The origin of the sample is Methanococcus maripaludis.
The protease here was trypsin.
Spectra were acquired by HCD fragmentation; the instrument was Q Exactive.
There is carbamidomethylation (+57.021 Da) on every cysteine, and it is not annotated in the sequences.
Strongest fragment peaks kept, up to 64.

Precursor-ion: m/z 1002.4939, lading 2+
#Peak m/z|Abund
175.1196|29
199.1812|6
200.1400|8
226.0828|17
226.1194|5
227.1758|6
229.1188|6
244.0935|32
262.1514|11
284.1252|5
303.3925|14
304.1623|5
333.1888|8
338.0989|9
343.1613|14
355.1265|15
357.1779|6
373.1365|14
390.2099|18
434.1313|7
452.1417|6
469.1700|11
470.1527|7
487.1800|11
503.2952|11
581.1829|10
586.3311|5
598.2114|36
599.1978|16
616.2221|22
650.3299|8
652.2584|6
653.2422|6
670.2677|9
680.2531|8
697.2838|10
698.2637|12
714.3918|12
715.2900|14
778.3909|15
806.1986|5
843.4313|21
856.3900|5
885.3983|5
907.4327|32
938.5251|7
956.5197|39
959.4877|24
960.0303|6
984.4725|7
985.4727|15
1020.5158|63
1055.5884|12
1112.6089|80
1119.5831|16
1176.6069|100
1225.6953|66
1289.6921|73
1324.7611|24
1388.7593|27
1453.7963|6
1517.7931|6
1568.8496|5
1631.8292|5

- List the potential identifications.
  ENENEVLGVIEQM[Oxidation]LGASR
Posterior probability: 99%
Next best: -

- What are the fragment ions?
  y11 1176.6069, y11-64 1112.6089, y12 1289.6921, y12-64 1225.6953, y9 1020.5158, y9-64 956.5197, b5-18 598.2114, y8 907.4327, b2 244.0935, y1 175.1196, y13 1388.7593, y13-64 1324.7611, b5 616.2221, y8-64 843.4313, y4 390.2099, b2-18 226.0828, y10 1119.5831, b5-17 599.1978, b3-18 355.1265, y7 778.3909, b3 373.1365, b6 715.2900, internal NEV 343.1613, y7-64 714.3918, b6-17 698.2637, y10-64 1055.5884, y2 262.1514, b4 487.1800, y5 503.2952, b4-18 469.1700, b6-18 697.2838, y6 650.3299, y3 333.1888, b9 984.4725, b4-17 470.1527, y14 1517.7931, internal EV 229.1188, y14-64 1453.7963, b8 885.3983, y6-64 586.3311

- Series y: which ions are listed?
  y1, y2, y3, y4, y5, y6, y7, y8, y9, y10, y11, y12, y13 and y14.

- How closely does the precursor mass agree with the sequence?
  Calculation gives m/z 1002.4888, hence an error of +5.1 ppm.

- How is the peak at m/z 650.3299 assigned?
  The signal at m/z 650.3299 corresponds to y6, namely the last 6 residues (MLGASR), charge 1+.

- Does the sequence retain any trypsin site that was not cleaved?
  None present.